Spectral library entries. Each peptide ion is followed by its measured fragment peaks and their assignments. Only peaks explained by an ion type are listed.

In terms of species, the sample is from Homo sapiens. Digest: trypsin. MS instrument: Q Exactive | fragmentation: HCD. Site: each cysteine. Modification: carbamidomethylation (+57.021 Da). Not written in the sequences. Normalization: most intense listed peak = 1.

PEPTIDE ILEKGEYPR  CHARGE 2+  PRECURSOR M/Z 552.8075
136.076 ... 0.16 = immonium Y
158.092 ... 0.07 = y1-NH3
175.119 ... 0.42 = y1
199.180 ... 0.85 = a2
215.139 ... 0.11 = int LE-CO
227.175 ... 0.40 = b2
240.133 ... 0.34 = int EK-H2O
243.133 ... 0.09 = int LE
255.145 ... 0.10 = y2-NH3
258.145 ... 0.07 = int EK
272.170 ... 0.12 = y2
366.690 ... 0.14 = y6-NH3++
375.197 ... 0.29 = y6++
430.717 ... 0.26 = y7-H2O++
435.236 ... 0.21 = y3
439.721 ... 0.17 = y7++
496.263 ... 0.43 = y8++
564.277 ... 0.08 = y4
621.299 ... 1.00 = y5
749.394 ... 0.60 = y6
860.420 ... 0.10 = y7-H2O
878.436 ... 0.95 = y7
991.515 ... 0.21 = y8
Certainty: very high, 99%

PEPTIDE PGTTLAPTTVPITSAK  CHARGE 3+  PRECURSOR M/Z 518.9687
129.102 ... 0.27 = y1-H2O
130.086 ... 0.07 = y1-NH3
147.113 ... 0.09 = y1
155.081 ... 0.09 = b2
169.133 ... 0.06 = int VP-CO
171.113 ... 0.12 = int PT-CO
181.097 ... 0.08 = int PT-H2O
183.149 ... 0.17 = int PI-CO
187.144 ... 0.07 = int TL-CO
197.128 ... 0.04 = int VP
199.108 ... 0.06 = int PT
211.144 ... 0.10 = int PI
215.139 ... 0.06 = int TL
218.151 ... 0.05 = y2
228.134 ... 0.08 = a3
238.119 ... 0.13 = b3-H2O
256.129 ... 0.12 = b3
305.182 ... 0.12 = y3
308.687 ... 0.30 = y6++
312.192 ... 0.07 = int PIT
339.167 ... 0.11 = b4-H2O
357.178 ... 0.07 = b4
399.225 ... 0.06 = int PTTV
406.229 ... 0.32 = y4
442.266 ... 0.09 = a5
452.250 ... 0.18 = b5-H2O
470.261 ... 0.17 = b5
513.304 ... 0.08 = a6
523.286 ... 0.19 = b6-H2O
541.298 ... 0.34 = b6
616.366 ... 1.00 = y6
715.435 ... 0.08 = y7
721.385 ... 0.06 = b8-H2O
816.487 ... 0.11 = y8
822.438 ... 0.10 = b9-H2O
917.528 ... 0.07 = y9
Certainty: very high, 99%